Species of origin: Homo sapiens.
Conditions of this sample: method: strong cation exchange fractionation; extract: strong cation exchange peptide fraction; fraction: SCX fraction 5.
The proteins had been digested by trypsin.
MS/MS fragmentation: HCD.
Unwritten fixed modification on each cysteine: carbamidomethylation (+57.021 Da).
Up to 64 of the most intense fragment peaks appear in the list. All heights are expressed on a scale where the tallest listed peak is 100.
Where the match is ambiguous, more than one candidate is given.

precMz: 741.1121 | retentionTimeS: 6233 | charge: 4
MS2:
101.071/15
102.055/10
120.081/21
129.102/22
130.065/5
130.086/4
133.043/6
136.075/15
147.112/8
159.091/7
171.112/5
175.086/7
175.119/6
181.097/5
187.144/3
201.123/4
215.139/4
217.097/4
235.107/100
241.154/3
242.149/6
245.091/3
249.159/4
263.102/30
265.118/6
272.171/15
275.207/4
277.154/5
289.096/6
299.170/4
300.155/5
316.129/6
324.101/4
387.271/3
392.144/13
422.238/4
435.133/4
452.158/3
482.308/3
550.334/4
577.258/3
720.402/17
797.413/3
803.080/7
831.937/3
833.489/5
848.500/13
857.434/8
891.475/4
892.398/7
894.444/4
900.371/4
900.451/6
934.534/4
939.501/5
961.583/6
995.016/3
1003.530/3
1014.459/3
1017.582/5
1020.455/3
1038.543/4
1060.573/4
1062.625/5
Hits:
- DFEYCQLQSKVEDEQTLGLQFQKK, probability 99%
Mods: only the fixed ones | Error: -1.1 ppm | Intensity explained: 68% | Backbone bonds with an ion: 12 of 23 | From protein: Myosin-3 (MYH3, P11055) | Residues the ladder does not order: D1-F2, C5-L7, S9-K10, V11-Q15, G18-Q20, F21-Q22
Peaks accounted for:
* 101.071 = immonium Q
* 102.055 = immonium E
* 120.081 = immonium F
* 129.102 = y1-H2O
* 130.086 = y1-NH3
* 133.043 = immonium C(cam)
* 136.075 = immonium Y
* 147.112 = y1
* 171.112 = int(LG)
* 187.144 = int(TL-CO)
* 215.139 = int(TL)
* 235.107 = a2
* 242.149 = int(QL)
* 245.091 = b2-H2O
* 263.102 = b2
* 275.207 = y2
* 289.096 = int(CQ)
* 299.170 = int(GLQ)
* 324.101 = int(YC)
* 392.144 = b3
* 452.158 = int(YCQ)
* 550.334 = y4
* 803.080 = y20³⁺
* 831.937 = y14²⁺
* 848.500 = y7
* 857.434 = y21³⁺
* 900.451 = y22³⁺
* 939.501 = y16²⁺
* 961.583 = y8
* 995.016 = y17-NH3²⁺
* 1003.530 = y17²⁺
* 1062.625 = y9